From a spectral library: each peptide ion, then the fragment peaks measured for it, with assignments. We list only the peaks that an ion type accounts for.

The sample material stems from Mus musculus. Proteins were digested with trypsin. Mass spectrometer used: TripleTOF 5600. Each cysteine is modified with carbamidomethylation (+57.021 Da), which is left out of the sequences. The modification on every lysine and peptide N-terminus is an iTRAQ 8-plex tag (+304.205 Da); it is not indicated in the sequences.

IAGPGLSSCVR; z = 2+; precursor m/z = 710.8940
175.1163 4.93 <y(1)>, 257.1617 1.75 <y(2)-NH3>, 274.1894 2.63 <y(2)>, 390.2965 6.77 <a(1)>
417.1871 1.83 <y(3)-NH3>, 418.2899 29.08 <b(1)>, 489.3276 10.83 <b(2)>, 546.3550 4.94 <b(3)>
608.2803 4.56 <y(5)>, 700.4178 1.82 <b(5)>, 721.3760 1.66 <y(6)>, 778.3853 2.68 <y(7)>
858.4148 2.42 <y(8)-NH3>, 875.4563 7.68 <y(8)>, 900.5328 1.64 <b(7)>, 915.4499 1.69 <y(9)-NH3>
932.4774 16.94 <y(9)>, 985.4846 2.93 <y(10)-H2O>, 1003.4966 43.63 <y(10)>, 1420.7861 100.00 <precursor>
P(correct): 0.99

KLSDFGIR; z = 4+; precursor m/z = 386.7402
158.0930 26.87 <y(1)-NH3>, 171.1131 11.07 <int. GI>, 173.1267 6.51 <int. LS-CO>, 175.1193 41.88 <y(1)>
201.1252 7.29 <int. LS>, 203.0674 6.43 <int. SD>, 205.0978 7.23 <int. FG>, 271.1767 17.95 <y(2)-NH3>
288.2029 10.68 <y(2)>, 305.2108 100.00 <whole tag>, 320.1265 9.06 <int. DFG>, 328.2008 15.60 <y(3)-NH3>
345.2259 50.32 <y(3)>, 407.1543 5.69 <int. SDFG>, 475.2707 15.57 <y(4)-NH3>, 492.2938 97.13 <y(4)>
607.3215 23.30 <y(5)>, 694.3472 32.23 <y(6)>, 709.5157 9.88 <a(1)>, 737.5130 67.63 <b(1)>
807.4370 5.50 <y(7)>, 850.5948 7.08 <b(2)>, 1052.6562 7.33 <b(4)>
P(correct): 0.99